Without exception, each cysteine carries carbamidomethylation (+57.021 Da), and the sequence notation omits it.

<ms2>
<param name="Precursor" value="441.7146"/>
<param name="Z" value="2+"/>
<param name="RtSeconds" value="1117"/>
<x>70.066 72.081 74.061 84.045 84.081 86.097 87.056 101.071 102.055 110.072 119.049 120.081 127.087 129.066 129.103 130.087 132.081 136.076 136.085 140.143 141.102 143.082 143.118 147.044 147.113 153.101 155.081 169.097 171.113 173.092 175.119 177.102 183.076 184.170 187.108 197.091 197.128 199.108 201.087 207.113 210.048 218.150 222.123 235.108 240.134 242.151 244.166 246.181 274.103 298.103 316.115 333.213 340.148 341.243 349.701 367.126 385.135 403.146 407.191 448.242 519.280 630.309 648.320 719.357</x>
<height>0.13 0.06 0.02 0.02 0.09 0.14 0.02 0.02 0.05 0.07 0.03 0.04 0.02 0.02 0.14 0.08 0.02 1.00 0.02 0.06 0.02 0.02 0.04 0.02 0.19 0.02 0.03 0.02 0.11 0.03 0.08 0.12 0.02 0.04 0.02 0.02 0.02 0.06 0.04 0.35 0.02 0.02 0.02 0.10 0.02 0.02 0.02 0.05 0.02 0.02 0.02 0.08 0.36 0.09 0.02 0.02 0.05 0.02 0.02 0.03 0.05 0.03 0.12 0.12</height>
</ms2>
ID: YAEADSVK
Probability: 99%
Could also be: none in contention
Molecular formula: C38H59N9O15; Theoretical neutral mass: 881.4131 Da; Explained intensity: 60%; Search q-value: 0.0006; Species: Caenorhabditis elegans; Order not shown by the fragments: none
Annotation:
imm V	72.08
imm E-H2O	84.05
imm K-NH3	84.08
imm E	102.06
y1-H2O	129.10
y1-NH3	130.09
imm Y	136.08
y1	147.11
internal SV-H2O	169.10
internal AE-CO	173.09
internal AE-H2O	183.08
internal SV	187.11
internal AE	201.09
a2	207.11
b2	235.11
y2	246.18
internal ADS	274.10
internal EAD-H2O	298.10
internal EAD	316.12
y3	333.21
internal EADS	403.15
y4	448.24
y5	519.28
y6-H2O	630.31
y6	648.32
y7	719.36

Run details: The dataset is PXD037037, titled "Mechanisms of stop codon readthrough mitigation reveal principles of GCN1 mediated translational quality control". The study covers Caenorhabditis elegans and Homo sapiens. The digest was prepared with trypsin. Acquired on Q Exactive HF with HCD.